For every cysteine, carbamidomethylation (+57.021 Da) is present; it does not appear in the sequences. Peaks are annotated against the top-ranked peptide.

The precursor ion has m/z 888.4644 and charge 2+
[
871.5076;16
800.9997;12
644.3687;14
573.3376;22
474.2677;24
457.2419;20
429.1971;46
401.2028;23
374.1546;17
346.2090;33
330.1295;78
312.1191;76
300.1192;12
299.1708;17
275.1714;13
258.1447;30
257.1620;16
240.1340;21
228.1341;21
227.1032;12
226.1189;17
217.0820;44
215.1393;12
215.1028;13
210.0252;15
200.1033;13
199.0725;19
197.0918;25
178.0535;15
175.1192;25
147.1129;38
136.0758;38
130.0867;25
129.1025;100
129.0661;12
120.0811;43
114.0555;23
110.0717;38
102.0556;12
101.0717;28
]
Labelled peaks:
- 147.1129: y1
- 275.1714: y2
- 346.2090: y3
- 474.2677: y4
- 573.3376: y5
- 644.3687: y6
- 871.5076: y8
- 114.0555: b1
- 215.1028: b2
- 330.1295: b3
- 429.1971: b4
- 129.1025: y1-H2O
- 130.0867: y1-NH3
- 257.1620: y2-H2O
- 258.1447: y2-NH3
- 457.2419: y4-NH3
- 197.0918: b2-H2O
- 312.1191: b3-H2O
- 401.2028: a4
- 199.0725: int. TD-H2O
- 200.1033: int. QA
- 217.0820: int. TD
- 228.1341: int. NL
- 299.1708: int. NLA
- 101.0717: imm(Q)
- 120.0811: imm(F)
Matches:
  [Acetyl]-ATDVFNSKNLAVQAQK, very strong, 99%
Mods: acetylation on the N-terminus; Chemical formula: C77H126N22O26; Mass error: -4.0 ppm; Bond coverage: 11 of 15; Protein match: Tumor necrosis factor alpha-induced protein 8 (TNFAIP8, O95379); Residues: 12-27; Measured neutral mass: 1774.914 Da; Stretches of unproven order: F5-K8, N9-L10

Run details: Sample organism: Homo sapiens. The sample: material: peripheral blood mononuclear cells; treatment: inflammatory stimulation plus dexamethasone; extract: cytoplasmic proteins. Precursors were fragmented using HCD.